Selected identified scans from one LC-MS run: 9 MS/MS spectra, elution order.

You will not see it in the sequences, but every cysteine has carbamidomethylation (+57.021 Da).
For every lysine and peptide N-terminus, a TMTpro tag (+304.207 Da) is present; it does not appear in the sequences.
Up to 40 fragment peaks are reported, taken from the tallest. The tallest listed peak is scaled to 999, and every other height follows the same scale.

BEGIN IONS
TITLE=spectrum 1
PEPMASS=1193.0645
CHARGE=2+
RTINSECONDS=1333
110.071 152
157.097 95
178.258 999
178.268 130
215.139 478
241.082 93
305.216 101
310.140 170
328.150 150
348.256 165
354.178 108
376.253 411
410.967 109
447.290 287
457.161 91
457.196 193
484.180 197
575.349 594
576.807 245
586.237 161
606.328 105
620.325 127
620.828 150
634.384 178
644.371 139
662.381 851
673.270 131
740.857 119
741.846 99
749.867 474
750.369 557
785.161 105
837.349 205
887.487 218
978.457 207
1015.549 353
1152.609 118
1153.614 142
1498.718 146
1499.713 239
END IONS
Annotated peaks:
y2 215.139
b1 376.253
b2 447.290
b3 575.349
b4 662.381
b6 887.487
b7 1015.549
b8 1152.609
b12 1498.718
b12^2+ 749.867
b4-18 644.371
b12-18^2+ 740.857
a1 348.256
a4 634.384
PTE-18 internal 310.140
PTE internal 328.150
PQQ internal 354.178
PTEE internal 457.196
PTEEE internal 586.237
PTEEES internal 673.270
Imm-H 110.071
whole tag 305.216
b12^2+ isotope 750.369
b8 isotope 1153.614
b12 isotope 1499.713
Hits:
1. AAQSPQQHSSGDPTEEESPV, probability 0.90
Mods: only the fixed ones
Bonds covered: 9 of 19
Taxon: Mus musculus
Neutral mass: 2384.114 Da
Residues whose order the peaks leave open: P5-Q6, S9-D12, P13-S18, P19-V20

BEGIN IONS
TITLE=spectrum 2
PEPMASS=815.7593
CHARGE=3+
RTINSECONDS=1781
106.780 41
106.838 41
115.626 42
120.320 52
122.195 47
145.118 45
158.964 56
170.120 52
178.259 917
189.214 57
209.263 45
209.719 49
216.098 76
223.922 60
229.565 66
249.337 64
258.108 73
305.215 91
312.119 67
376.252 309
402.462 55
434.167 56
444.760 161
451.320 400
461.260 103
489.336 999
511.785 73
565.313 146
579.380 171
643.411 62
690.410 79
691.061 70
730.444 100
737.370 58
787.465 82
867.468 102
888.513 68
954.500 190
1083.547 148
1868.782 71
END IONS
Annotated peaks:
y1 451.320
y2 579.380
y4 867.468
y5 954.500
y6 1083.547
b1 376.252
b2 489.336
b4 643.411
b5 730.444
b6 787.465
b7 888.513
y3-17 690.410
SQ internal 216.098
QE internal 258.108
whole tag 305.215
Hits:
1. AIPGSGTSTASQESCQQK, probability 0.99
Mods: only the fixed ones
Bonds covered: 11 of 17
Taxon: Mus musculus
Neutral mass: 2444.256 Da
Residues whose order the peaks leave open: P3-G4, S8-Q12, C15-Q16

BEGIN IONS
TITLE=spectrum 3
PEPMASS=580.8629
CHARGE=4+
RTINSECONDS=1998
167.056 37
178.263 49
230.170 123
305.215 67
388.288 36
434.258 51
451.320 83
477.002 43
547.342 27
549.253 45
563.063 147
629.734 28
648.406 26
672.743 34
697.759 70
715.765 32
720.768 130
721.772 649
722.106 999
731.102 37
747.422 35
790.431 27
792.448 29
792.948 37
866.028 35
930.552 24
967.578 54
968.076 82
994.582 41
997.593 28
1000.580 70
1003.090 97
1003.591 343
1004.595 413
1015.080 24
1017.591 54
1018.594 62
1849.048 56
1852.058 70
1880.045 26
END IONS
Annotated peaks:
y1 451.320
y8^3+ 629.734
b1 434.258
b2 547.342
b4 747.422
whole tag 305.215
Hits:
1. ELAEKEKEK, probability 0.90
Mods: only the fixed ones
Bonds covered: 4 of 8
Taxon: Mus musculus
Neutral mass: 2319.422 Da
Residues whose order the peaks leave open: A3-E4, K5-E8

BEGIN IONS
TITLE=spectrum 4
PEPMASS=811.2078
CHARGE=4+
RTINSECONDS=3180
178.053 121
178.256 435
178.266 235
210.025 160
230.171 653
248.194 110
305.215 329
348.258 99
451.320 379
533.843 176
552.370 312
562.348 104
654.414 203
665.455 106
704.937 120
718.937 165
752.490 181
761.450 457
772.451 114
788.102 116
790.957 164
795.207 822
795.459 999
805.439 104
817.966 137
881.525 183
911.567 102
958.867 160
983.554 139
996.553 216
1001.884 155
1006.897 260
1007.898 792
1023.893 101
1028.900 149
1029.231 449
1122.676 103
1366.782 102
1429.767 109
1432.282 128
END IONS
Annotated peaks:
y1 451.320
y2 552.370
y3 665.455
y4 752.490
y5 881.525
y6 996.553
y8^2+ 772.451
b4^2+ 533.843
b6^2+ 654.414
b7^2+ 718.937
precursor-64^4+ 795.207
whole tag 305.215
precursor-64^4+ isotope 795.459
Hits:
1. SLKELQEM[+15.9949]DKDDESLTK, probability 0.99
Mods: oxidation on M8
Bonds covered: 10 of 16
Taxon: Mus musculus
Neutral mass: 3240.802 Da
Residues whose order the peaks leave open: S1-E4, L5-Q6, M8-D9, K10-D11

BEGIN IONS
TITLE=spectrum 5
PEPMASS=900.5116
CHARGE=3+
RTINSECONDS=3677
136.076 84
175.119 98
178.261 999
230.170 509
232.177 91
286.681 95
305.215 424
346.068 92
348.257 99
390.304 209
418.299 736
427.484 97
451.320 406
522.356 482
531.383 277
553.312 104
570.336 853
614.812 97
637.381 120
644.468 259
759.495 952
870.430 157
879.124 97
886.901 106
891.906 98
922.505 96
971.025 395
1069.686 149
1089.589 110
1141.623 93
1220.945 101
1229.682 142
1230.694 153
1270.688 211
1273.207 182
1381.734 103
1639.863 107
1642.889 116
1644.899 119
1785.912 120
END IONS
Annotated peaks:
y1 451.320
y2 522.356
y3 637.381
y4 1069.686
y11^2+ 922.505
y12^2+ 971.025
y15^2+ 1141.623
b1 418.299
b2 531.383
b3 644.468
b4 759.495
b14^2+ 1089.589
a1 390.304
whole tag 305.215
Hits:
1. ILLDPNSEEVSEKDAK, probability 0.90
Mods: only the fixed ones
Bonds covered: 9 of 15
Taxon: Mus musculus
Neutral mass: 2698.513 Da
Residues whose order the peaks leave open: N6-E12

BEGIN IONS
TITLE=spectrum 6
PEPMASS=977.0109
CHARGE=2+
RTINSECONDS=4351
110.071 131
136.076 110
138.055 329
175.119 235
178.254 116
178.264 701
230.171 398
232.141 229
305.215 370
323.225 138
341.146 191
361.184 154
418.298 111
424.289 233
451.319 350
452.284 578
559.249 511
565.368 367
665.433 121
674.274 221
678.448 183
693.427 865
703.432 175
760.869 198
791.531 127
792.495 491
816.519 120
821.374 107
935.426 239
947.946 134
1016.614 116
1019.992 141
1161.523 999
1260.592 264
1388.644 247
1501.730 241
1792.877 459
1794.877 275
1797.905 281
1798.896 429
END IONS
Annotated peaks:
y1 175.119
y2 232.141
y3 361.184
y8 935.426
y10 1161.523
y11 1260.592
y12 1388.644
y13 1501.730
b1 452.284
b2 565.368
b3 693.427
b4 792.495
a1 424.289
a3 665.433
PEN internal 341.146
whole tag 305.215
Hits:
1. FIQVPENMSIEEGR, probability 0.99
Mods: only the fixed ones
Bonds covered: 8 of 13
Taxon: Mus musculus
Neutral mass: 1952.007 Da
Residues whose order the peaks leave open: P5-E6, N7-E11

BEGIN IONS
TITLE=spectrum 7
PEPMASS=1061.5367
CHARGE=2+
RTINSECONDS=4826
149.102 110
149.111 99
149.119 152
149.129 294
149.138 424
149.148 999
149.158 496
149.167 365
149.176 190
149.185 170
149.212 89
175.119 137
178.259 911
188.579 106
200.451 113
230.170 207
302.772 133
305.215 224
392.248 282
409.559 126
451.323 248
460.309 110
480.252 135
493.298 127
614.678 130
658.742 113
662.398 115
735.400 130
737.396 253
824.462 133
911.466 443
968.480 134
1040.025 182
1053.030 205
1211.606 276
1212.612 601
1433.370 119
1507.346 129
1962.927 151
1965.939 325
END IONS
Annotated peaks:
y1 175.119
y4 480.252
y7 737.396
y11 1211.606
b1 392.248
b2 493.298
b6 911.466
precursor-17^2+ 1053.030
whole tag 305.215
Hits:
1. STTTTDMITEVGTAFSR, probability 0.90
Mods: only the fixed ones
Bonds covered: 6 of 16
Taxon: Mus musculus
Neutral mass: 2121.059 Da
Residues whose order the peaks leave open: T3-D6, M7-E10, V11-T13, A14-S16

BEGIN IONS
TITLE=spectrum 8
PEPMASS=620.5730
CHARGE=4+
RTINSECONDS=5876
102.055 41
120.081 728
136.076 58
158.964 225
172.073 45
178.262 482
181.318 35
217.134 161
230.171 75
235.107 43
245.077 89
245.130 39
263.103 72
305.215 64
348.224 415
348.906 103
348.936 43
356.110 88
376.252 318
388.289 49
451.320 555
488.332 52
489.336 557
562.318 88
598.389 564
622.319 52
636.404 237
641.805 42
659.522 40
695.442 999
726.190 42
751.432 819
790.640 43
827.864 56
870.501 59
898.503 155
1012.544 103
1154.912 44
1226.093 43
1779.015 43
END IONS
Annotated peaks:
y1 451.320
y2 598.389
y3 695.442
y3^2+ 348.224
b1 376.252
b2 489.336
b3 636.404
b4 751.432
b5 898.503
b6 1012.544
a5 870.501
NG internal 172.073
PF-28 internal 217.134
FD-28 internal 235.107
DE internal 245.077
PF internal 245.130
FD internal 263.103
Imm-E 102.055
Imm-F 120.081
whole tag 305.215
Hits:
1. ALFDFNGNDEEDLPFK, probability 0.99
Mods: only the fixed ones
Bonds covered: 9 of 15
Taxon: Mus musculus
Neutral mass: 2478.263 Da
Residues whose order the peaks leave open: G7-L13

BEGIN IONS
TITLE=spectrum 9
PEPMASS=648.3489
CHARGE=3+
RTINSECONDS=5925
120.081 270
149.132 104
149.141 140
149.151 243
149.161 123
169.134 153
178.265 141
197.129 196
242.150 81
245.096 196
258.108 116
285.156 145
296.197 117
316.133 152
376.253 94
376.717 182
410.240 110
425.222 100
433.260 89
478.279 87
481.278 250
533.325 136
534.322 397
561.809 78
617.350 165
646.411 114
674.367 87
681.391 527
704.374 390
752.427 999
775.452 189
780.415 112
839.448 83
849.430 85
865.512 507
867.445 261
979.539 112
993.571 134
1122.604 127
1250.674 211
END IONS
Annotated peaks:
y4 478.279
y6 704.374
b2 533.325
b3 646.411
b4 775.452
b6 979.539
Imm-F 120.081
Hits:
1. DLIEFGM[+15.9949]IPEFVGR, probability 0.90
Mods: oxidation on M7
Bonds covered: 6 of 13
Taxon: Mus musculus
Neutral mass: 1942.025 Da
Residues whose order the peaks leave open: D1-L2, F5-G6, M7-I8, P9-E10, F11-R14

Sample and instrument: Species sampled: Mus musculus. The peptides result from digestion with trypsin. MS2 spectra: HCD, acquired on Orbitrap Fusion Lumos.